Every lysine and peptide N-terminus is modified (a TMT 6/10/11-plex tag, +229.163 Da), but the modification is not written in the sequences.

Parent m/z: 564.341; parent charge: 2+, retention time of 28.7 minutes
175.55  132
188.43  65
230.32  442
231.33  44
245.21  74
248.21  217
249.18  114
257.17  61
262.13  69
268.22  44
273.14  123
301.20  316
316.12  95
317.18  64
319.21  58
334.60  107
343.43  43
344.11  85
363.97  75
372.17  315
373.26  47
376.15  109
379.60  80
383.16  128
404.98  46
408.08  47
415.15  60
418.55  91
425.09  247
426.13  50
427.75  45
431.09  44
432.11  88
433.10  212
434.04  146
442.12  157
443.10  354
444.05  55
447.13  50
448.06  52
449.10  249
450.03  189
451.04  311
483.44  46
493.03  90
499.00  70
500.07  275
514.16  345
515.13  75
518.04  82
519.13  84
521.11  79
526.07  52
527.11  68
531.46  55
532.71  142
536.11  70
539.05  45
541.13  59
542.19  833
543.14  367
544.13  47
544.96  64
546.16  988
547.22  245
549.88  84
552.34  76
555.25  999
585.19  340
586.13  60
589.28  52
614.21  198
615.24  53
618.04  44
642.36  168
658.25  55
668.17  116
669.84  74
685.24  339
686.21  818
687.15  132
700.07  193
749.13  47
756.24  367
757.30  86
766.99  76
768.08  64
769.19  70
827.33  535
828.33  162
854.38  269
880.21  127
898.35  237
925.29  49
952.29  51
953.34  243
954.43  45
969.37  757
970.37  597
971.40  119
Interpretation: AAAAATPAVR, probability 0.99
Modifications: only the fixed ones; Calculated monoisotopic mass: 1126.6661 Da; Intensity explained: 43%; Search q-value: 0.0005; Neutral mass: 1126.667 Da
Assigned peaks:
mz,ion
273.14,a1
301.20,b1
344.11,a2
372.17,b2
373.26,b2 isotope
415.15,a3
425.09,b3-18 or y4-17
442.12,y4
443.10,b3
444.05,b3 isotope
514.16,b4
515.13,b4 isotope
543.14,y5
544.13,y5 isotope
555.25,p-18^2+
585.19,b5
586.13,b5 isotope
614.21,y6
615.24,y6 isotope
658.25,a6
668.17,b6-18 or y7-17
685.24,y7
686.21,b6
687.15,b6 isotope
756.24,y8
757.30,y8 isotope
827.33,y9
828.33,y9 isotope
854.38,b8
953.34,b9
954.43,b9 isotope

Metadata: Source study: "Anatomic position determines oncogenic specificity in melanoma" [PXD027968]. The sample analysed here came from Homo sapiens. The sample: strain: WM3918; material: melanoma cells; genotype: CRKL overexpression; extract: anti-V5 immunoprecipitation; multiplexed groups: V5-tagged CRKL bait (6 replicates) and untagged CRKL control (5 replicates). Protease: trypsin. Instrument: Orbitrap Fusion Lumos (fragmentation by CID). The fragment scans are low resolution (about ±0.5 m/z).